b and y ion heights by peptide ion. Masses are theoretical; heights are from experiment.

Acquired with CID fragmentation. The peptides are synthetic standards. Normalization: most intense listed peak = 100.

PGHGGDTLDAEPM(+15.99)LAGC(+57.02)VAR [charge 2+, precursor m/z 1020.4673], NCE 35
[521.210, 21%] = b6
[562.277, 21%] = y5
[622.258, 7%] = b7
[633.314, 11%] = y6
[735.342, 18%] = b8
[746.398, 7%] = y7
[760.366, 4%] = y14++
[846.390, 4%] = y16++
[848.359, 4%] = b17++
[850.369, 68%] = b9
[874.901, 11%] = y17++
[921.406, 29%] = b10
[933.411, 7%] = b19++
[943.430, 68%] = y18++
[971.941, 14%] = y19++
[990.486, 100%] = y9
[1050.449, 68%] = b11
[1119.529, 21%] = y10
[1190.566, 57%] = y11
[1294.537, 4%] = b13
[1305.593, 29%] = y12
[1407.621, 7%] = b14
[1418.677, 11%] = y13
[1478.658, 11%] = b15
[1519.724, 21%] = y14
[1691.773, 4%] = y16
[1748.794, 7%] = y17

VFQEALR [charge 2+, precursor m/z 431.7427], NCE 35
[175.119, 7%] = y1
[247.144, 36%] = b2
[288.203, 6%] = y2
[308.674, 19%] = y5++
[359.240, 10%] = y3
[375.203, 14%] = b3
[382.208, 17%] = y6++
[488.283, 31%] = y4
[504.245, 5%] = b4
[575.282, 4%] = b5
[616.341, 100%] = y5
[688.366, 3%] = b6
[763.410, 6%] = y6

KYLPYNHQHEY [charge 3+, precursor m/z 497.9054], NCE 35
[182.081, 11%] = y1
[292.166, 4%] = b2
[311.124, 7%] = y2
[357.154, 11%] = y5++
[405.250, 7%] = b3
[414.175, 5%] = y6++
[448.183, 7%] = y3
[458.737, 9%] = b7++
[502.302, 3%] = b4
[522.767, 3%] = b8++
[544.233, 80%] = y8++
[576.241, 9%] = y4
[591.296, 31%] = b9++
[600.775, 89%] = y9++
[655.817, 15%] = b10++
[665.366, 20%] = b5
[682.307, 100%] = y10++
[713.300, 9%] = y5
[779.409, 4%] = b6
[827.343, 4%] = y6
[1087.459, 11%] = y8

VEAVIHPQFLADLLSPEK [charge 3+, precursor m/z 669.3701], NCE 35
[229.118, 6%] = b2
[300.155, 2%] = b3
[373.208, 1%] = y3
[399.224, 1%] = b4
[460.240, 6%] = y4
[511.277, 2%] = b9++
[567.819, 4%] = b10++
[573.324, 3%] = y5
[603.338, 2%] = b11++
[649.367, 1%] = b6
[660.851, 3%] = b12++
[679.372, 2%] = y12++
[686.408, 1%] = y6
[717.393, 5%] = b13++
[747.901, 3%] = y13++
[773.935, 5%] = b14++
[801.435, 3%] = y7
[804.443, 13%] = y14++
[817.451, 2%] = b15++
[853.977, 8%] = y15++
[872.472, 4%] = y8
[889.496, 100%] = y16++
[954.017, 14%] = y17++

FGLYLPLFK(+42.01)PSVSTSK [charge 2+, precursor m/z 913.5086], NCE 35
[318.181, 3%] = b3
[335.193, 1%] = y3
[422.225, 2%] = y4
[481.245, 6%] = b4
[521.293, 3%] = y5
[594.329, 19%] = b5
[616.848, 10%] = y11++
[673.390, 4%] = y12++
[691.381, 2%] = b6
[705.378, 27%] = y7
[754.922, 2%] = y13++
[804.465, 4%] = b7
[875.483, 13%] = y8
[951.534, 5%] = b8
[1022.552, 8%] = y9
[1121.639, 13%] = b9
[1135.636, 2%] = y10
[1232.688, 100%] = y11
[1345.773, 8%] = y12
[1404.793, 2%] = b12

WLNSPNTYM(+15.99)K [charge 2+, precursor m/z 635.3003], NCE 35
[294.148, 5%] = y2
[300.171, 26%] = b2
[385.181, 1%] = y6++
[414.214, 14%] = b3
[457.212, 9%] = y3
[485.719, 4%] = y8++
[501.246, 11%] = b4
[542.261, 2%] = y9++
[558.259, 6%] = y4
[672.302, 1%] = y5
[712.341, 2%] = b6
[769.355, 44%] = y6
[813.389, 2%] = b7
[856.387, 36%] = y7
[970.430, 100%] = y8
[1083.514, 6%] = y9
[1123.488, 13%] = b9

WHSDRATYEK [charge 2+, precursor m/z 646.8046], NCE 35
[276.155, 10%] = y2
[324.146, 53%] = b2
[377.175, 3%] = b6++
[411.178, 3%] = b3
[439.219, 10%] = y3
[441.719, 10%] = y7++
[485.235, 7%] = y8++
[509.230, 17%] = b8++
[526.204, 27%] = b4
[540.266, 13%] = y4
[553.765, 63%] = y9++
[573.752, 80%] = b9++
[611.304, 37%] = y5
[682.306, 7%] = b5
[753.343, 10%] = b6
[767.405, 27%] = y6
[854.390, 7%] = b7
[882.432, 13%] = y7
[969.464, 100%] = y8
[1017.454, 20%] = b8
[1106.522, 7%] = y9
[1146.496, 40%] = b9

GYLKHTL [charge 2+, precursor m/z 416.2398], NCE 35
[132.102, 5%] = y1
[221.092, 27%] = b2
[233.150, 27%] = y2
[306.197, 27%] = y5++
[334.176, 14%] = b3
[350.692, 100%] = b6++
[370.208, 18%] = y3
[387.729, 9%] = y6++
[498.303, 27%] = y4
[599.330, 14%] = b5
[611.388, 50%] = y5
[700.378, 14%] = b6

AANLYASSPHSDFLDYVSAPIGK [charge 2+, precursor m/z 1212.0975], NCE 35
[370.208, 2%] = b4
[414.271, 45%] = y4
[485.308, 10%] = y5
[533.272, 4%] = b5
[572.340, 27%] = y6
[604.309, 6%] = b6
[605.329, 2%] = y11++
[671.409, 17%] = y7
[691.341, 2%] = b7
[774.888, 2%] = y14++
[778.373, 6%] = b8
[823.415, 7%] = y15++
[834.472, 43%] = y8
[876.897, 1%] = b16++
[910.447, 6%] = y17++
[926.431, 1%] = b17++
[945.965, 16%] = y18++
[949.499, 17%] = y9
[1005.466, 2%] = b19++
[1012.485, 12%] = b10
[1027.497, 22%] = y19++
[1062.583, 11%] = y10
[1084.039, 10%] = y20++
[1099.517, 9%] = b11
[1139.045, 2%] = b22++
[1141.060, 13%] = y21++
[1176.579, 2%] = y22++
[1214.544, 3%] = b12
[1324.678, 13%] = y12
[1361.612, 9%] = b13
[1411.710, 19%] = y13
[1474.696, 14%] = b14
[1548.769, 14%] = y14
[1589.723, 33%] = b15
[1645.822, 100%] = y15
[1732.854, 22%] = y16
[1752.786, 14%] = b16
[1819.886, 25%] = y17
[1851.855, 32%] = b17
[1890.923, 16%] = y18
[1938.887, 7%] = b18

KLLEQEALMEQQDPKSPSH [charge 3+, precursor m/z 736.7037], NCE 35
[242.186, 2%] = b2
[243.109, 5%] = y2
[326.674, 60%] = y6++
[340.162, 17%] = y3
[355.270, 7%] = b3
[371.211, 2%] = b6++
[384.188, 2%] = y7++
[427.194, 21%] = y4
[448.217, 4%] = y8++
[484.313, 10%] = b4
[512.246, 6%] = y9++
[555.289, 9%] = y5
[576.768, 6%] = y10++
[593.313, 4%] = b10++
[612.372, 6%] = b5
[642.288, 16%] = y11++
[652.341, 100%] = y6
[657.342, 3%] = b11++
[698.830, 14%] = y12++
[721.371, 15%] = b12++
[741.414, 4%] = b6
[767.368, 19%] = y7
[778.885, 14%] = b13++
[798.870, 10%] = y14++
[812.451, 15%] = b7
[862.899, 16%] = y15++
[891.459, 7%] = b15++
[895.427, 10%] = y8
[925.535, 47%] = b8
[927.420, 25%] = y16++
[934.975, 20%] = b16++
[983.962, 51%] = y17++
[1023.485, 6%] = y9
[1027.017, 61%] = b18++
[1040.504, 42%] = y18++
[1056.576, 31%] = b9
[1152.528, 6%] = y10
[1185.618, 21%] = b10
[1283.568, 3%] = y11
[1313.677, 9%] = b11
[1396.653, 1%] = y12
[1441.736, 5%] = b12
[1556.762, 34%] = b13

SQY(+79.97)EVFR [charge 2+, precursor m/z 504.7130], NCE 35
[175.119, 5%] = y1
[216.098, 22%] = b2
[322.187, 16%] = y2
[421.256, 8%] = y3
[459.128, 8%] = b3
[461.197, 9%] = y6++
[550.298, 13%] = y4
[588.170, 4%] = b4
[687.239, 5%] = b5
[793.328, 100%] = y5
[834.307, 2%] = b6